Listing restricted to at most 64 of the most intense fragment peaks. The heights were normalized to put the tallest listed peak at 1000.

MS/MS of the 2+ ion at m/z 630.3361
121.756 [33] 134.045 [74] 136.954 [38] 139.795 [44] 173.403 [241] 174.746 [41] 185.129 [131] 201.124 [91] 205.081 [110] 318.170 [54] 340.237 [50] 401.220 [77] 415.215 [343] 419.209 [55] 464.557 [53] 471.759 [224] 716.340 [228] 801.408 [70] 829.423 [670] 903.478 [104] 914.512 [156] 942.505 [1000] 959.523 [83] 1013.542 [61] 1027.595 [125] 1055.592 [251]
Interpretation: FRDPAELLLAD
Probability: 0.99
Modified residues: none
Formula: C57H90N14O18
Calculated monoisotopic mass: 1258.6558 Da
Intensity explained: 78%
Backbone bonds with an ion: 6 of 10
Protein's organism: Ferrimicrobium acidiphilum
Measured neutral mass: 1258.658 Da
Cleavage: one end was not made by the enzyme
Stretches of unproven order: F1-D3, P4-E6
Ion assignments: 134.045 y1 | 205.081 y2 | 318.170 y3 | 419.209 b3 | 716.340 b6 | 829.423 b7 | 415.215 b7^2 | 942.505 b8 | 471.759 b8^2 | 1055.592 b9 | 914.512 a8 | 1027.595 a9 | 185.129 internal LA

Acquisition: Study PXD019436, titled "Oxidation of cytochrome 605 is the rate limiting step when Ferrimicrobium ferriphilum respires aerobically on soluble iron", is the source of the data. Organism of origin: Ferrimicrobium acidiphilum DSM 19497. Conditions of this sample: strain: DSM 19497; material: cells. Peptides were generated by digestion with trypsin. Instrument and fragmentation method: Orbitrap Fusion, HCD.